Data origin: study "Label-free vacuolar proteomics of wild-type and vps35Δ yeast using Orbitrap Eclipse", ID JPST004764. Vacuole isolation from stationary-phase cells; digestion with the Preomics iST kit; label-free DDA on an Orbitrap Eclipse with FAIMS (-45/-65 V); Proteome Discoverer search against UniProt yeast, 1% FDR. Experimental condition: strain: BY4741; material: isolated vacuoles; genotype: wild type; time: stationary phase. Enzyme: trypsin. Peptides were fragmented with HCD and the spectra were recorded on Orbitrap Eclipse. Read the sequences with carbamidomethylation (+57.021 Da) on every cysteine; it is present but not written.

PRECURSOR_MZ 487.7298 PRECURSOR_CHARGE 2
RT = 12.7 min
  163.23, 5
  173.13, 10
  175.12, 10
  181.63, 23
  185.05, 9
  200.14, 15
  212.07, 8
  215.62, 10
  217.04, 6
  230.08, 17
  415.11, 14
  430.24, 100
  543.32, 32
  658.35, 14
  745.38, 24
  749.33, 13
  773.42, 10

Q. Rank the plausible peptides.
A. DNSDIPSAR (99%)

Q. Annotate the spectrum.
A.
  175.12 y1
  430.24 y4
  215.62 y4^2
  543.32 y5
  658.35 y6
  745.38 y7
  230.08 b2
  212.07 b2-H2O
  415.11 b4-NH3